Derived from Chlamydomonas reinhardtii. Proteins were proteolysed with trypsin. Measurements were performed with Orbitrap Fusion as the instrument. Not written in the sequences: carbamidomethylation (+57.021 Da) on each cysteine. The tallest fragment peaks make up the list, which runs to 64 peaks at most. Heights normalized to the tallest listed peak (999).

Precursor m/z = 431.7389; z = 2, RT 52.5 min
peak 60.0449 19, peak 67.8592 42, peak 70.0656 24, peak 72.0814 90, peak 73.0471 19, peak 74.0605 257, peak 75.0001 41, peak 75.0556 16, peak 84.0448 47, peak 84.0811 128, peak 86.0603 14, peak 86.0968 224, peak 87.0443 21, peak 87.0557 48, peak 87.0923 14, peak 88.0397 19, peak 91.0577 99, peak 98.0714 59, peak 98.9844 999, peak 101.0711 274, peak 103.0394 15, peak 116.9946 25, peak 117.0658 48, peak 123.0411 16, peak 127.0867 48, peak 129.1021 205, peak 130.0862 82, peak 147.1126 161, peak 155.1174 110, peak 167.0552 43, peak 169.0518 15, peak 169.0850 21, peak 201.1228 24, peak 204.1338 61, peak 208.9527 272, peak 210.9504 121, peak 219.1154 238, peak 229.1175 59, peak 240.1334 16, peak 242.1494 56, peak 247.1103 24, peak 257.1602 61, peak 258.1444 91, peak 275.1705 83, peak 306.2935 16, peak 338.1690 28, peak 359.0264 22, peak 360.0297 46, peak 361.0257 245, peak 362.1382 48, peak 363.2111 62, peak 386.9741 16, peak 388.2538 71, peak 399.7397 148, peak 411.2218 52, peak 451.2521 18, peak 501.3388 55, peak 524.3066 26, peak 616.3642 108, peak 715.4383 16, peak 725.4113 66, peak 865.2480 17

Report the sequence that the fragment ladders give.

A neutral mass of 861.463 Da follows from the precursor at m/z 431.7389 with charge 2+.

Reading from the C-terminal end, the y series starts at water plus a proton (19.018):
y1 147.1126: +128.0948 = K
y2 275.1705: +128.0579 = Q
y3 388.2538: +113.0833 = L/I
y4 501.3388: +113.0850 = L/I
y5 616.3642: +115.0254 = D
y6 715.4383: +99.0741 = V
Between the last y ion and the whole peptide (MH+): 147.03 = M(+15.99)

The b ladder begins at 1.007 (a proton) and is read from the N-terminus:
b2 247.1103: +246.1030 = a gap that may be M(+15.99) + V (this step gives no order)
b3 362.1382: +115.0279 = D

The peptide matched here is M(+15.99)VDILQK; its mass is calculated as 861.463 Da. The mass differences alone cannot distinguish L from I.

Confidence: 99%
Ion assignments:
147.1126  y1
275.1705  y2
388.2538  y3
501.3388  y4
616.3642  y5
715.4383  y6
247.1103  b2
362.1382  b3
129.1021  y1-H2O
130.0862  y1-NH3
257.1602  y2-H2O
258.1444  y2-NH3
411.2218  b4-CH4SO
524.3066  b5-CH4SO
219.1154  a2
399.7397  precursor-CH4SO++
72.0814  imm(V)
84.0448  imm(Q-NH3)
84.0811  imm(K-NH3)
86.0968  imm(L/I)
88.0397  imm(D)
101.0711  imm(Q)